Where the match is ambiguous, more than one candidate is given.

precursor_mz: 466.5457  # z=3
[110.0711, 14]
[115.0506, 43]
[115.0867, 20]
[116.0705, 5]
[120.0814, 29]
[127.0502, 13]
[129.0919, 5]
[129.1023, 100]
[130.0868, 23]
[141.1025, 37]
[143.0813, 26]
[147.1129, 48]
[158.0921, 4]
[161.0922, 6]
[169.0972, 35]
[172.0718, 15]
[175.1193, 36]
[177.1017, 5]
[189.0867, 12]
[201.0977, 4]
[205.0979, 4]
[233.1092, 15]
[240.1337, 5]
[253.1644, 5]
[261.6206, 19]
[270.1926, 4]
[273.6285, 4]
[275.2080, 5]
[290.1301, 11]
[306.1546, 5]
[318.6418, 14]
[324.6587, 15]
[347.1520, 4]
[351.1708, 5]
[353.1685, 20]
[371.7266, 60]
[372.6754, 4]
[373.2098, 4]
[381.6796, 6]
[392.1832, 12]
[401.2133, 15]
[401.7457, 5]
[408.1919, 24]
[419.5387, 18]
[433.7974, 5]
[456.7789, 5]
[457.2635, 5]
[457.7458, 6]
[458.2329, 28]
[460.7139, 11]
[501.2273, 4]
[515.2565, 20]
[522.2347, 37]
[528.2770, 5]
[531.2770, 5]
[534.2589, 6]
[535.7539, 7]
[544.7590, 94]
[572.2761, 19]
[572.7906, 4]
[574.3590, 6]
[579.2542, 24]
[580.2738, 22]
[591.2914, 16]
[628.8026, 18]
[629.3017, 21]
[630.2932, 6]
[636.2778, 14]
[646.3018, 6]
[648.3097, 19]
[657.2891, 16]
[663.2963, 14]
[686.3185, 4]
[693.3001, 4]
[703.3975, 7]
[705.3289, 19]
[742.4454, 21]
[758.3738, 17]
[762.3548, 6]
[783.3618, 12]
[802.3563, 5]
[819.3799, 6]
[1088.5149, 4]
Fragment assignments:
immonium F	120.0814
y1-H2O	129.1023
y1-NH3	130.0868
y1	147.1129
b3-H2O++	158.0921
b2-NH3	169.0972
int. GGG	172.0718
y5++	233.1092
y6++	261.6206
y7++	290.1301
y8++	318.6418
b8++	324.6587
y9++	347.1520
y3	351.1708
b9++	353.1685
b10-H2O++	372.6754
b10++	381.6796
y5-CH4SO	401.2133
y4	408.1919
y6-CH4SO	458.2329
y7-CH4SO	515.2565
y6	522.2347
b6	534.2589
y8-CH4SO	572.2761
y7	579.2542
b7	591.2914
y9-CH4SO	629.3017
b8-H2O	630.2932
y8	636.2778
b8	648.3097
y10-CH4SO	686.3185
y9	693.3001
b9	705.3289
b10	762.3548
b11-NH3	802.3563
b11	819.3799
Likeliest peptide: KGFGSGGGGGGGGGGGM[Oxidation]K (confidence 0.99)
Mods: oxidation on M17; Molecular formula: C55H88N20O21S; Intensity explained: 50%; Backbone bonds with an ion: 11 of 17; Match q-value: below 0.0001; Neutral mass: 1396.615 Da

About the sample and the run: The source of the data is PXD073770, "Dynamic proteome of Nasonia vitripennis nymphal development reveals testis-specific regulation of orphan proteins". The specimen is from Nasonia vitripennis. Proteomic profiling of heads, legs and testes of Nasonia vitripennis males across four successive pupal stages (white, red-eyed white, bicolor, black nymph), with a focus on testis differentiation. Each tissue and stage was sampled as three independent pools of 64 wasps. Proteins were cut into peptides with trypsin. The experiment used Q Exactive HF as its mass spectrometer.